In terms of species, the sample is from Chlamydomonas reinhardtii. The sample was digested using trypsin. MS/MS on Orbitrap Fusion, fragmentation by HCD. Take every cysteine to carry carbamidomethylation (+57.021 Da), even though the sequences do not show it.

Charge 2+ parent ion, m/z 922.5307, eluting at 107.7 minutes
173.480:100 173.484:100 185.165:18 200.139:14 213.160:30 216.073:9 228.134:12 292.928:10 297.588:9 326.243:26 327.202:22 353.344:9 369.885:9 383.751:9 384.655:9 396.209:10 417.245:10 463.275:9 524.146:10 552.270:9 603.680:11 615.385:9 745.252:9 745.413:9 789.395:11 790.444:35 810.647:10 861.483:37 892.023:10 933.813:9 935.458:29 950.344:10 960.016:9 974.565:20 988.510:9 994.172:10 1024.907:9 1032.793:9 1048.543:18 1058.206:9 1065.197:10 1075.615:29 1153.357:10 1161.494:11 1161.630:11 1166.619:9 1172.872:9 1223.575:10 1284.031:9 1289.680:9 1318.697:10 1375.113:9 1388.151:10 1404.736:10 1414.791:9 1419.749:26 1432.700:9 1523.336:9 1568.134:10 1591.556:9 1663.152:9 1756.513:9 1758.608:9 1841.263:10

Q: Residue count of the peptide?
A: Residues: 16.

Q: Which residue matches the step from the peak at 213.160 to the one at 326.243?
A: For a gap of 113.083, the match is leucine or isoleucine (L/I), with residue mass 113.084.

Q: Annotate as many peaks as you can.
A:
185.165 a2
213.160 b2
326.243 b3
417.245 y3
790.444 y6
861.483 y7
974.565 y8
1075.615 y9
1318.697 y11
1419.749 y12

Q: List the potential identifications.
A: VLIVTNETIAPLYLER (confident, 99%)
Probably mixed in: NIVINQIIFPESVGGSR, 2+, precursor 922.01. Ions: b2 228.134, b3 327.202, y9 935.458, y10 1048.543, y11 1161.630, y12 1289.680